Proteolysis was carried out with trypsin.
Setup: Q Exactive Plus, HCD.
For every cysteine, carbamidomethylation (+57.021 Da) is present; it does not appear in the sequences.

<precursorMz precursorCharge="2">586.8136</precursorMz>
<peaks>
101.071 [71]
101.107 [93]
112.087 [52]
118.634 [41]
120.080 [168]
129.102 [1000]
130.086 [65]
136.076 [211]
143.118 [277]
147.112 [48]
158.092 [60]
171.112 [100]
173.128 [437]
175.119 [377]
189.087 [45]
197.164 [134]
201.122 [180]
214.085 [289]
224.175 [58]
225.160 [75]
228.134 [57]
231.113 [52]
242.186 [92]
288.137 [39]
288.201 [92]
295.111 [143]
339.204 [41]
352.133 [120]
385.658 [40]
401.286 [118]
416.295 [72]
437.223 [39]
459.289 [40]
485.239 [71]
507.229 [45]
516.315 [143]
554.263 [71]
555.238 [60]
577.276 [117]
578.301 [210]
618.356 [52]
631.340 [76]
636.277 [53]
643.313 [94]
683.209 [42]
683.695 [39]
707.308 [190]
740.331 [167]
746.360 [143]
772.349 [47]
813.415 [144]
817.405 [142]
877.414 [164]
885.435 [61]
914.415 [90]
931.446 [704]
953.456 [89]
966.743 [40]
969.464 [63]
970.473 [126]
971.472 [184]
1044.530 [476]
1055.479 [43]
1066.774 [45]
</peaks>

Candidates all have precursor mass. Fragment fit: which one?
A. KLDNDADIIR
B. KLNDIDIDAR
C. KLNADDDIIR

Candidate C. In terms of matched b and y ions, the counts are 9 for A, 5 for B and 12 for C.

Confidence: 0.90
Ion assignments: y1 at 175.12, y2 at 288.20, y3 at 401.29, y4 at 516.32, y5 at 631.34, y6 at 746.36, y7 at 817.41, y8 at 931.45, y9 at 1044.53, b2 at 242.19, b7 at 772.35, b8 at 885.44, y1-NH3 at 158.09, y8-NH3 at 914.42, b2-H2O at 224.18, b2-NH3 at 225.16, b3-NH3 at 339.20, a1 at 101.11, parent-NH3++ at 578.30, immonium R-NH3 at 112.09